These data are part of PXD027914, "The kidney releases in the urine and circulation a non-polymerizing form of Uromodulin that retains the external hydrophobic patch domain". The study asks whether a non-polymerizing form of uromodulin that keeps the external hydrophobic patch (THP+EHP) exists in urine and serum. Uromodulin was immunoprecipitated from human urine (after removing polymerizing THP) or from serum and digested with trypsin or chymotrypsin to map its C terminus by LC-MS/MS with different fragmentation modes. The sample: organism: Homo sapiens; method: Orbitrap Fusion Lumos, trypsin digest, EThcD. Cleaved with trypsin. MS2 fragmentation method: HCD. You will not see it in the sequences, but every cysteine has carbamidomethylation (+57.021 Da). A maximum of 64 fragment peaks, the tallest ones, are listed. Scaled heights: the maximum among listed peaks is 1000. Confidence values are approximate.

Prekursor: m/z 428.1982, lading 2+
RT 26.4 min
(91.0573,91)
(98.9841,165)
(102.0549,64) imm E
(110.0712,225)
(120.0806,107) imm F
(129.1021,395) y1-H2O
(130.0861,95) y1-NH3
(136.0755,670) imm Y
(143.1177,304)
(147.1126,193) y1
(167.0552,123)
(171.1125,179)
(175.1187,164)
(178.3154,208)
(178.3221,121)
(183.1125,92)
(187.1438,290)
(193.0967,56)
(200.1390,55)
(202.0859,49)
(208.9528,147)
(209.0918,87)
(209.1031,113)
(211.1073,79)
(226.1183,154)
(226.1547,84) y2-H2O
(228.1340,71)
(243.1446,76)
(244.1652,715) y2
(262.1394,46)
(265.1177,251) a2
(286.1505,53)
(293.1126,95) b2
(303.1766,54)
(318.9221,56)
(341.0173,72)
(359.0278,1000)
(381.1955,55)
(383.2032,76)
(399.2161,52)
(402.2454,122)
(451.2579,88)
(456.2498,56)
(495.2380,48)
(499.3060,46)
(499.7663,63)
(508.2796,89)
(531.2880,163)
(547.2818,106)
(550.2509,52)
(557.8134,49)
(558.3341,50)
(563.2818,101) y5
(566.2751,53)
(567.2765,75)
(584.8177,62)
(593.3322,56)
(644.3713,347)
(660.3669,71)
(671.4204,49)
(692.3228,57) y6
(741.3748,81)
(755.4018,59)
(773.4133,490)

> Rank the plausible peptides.
  YEGFDPK (fairly high, 90%)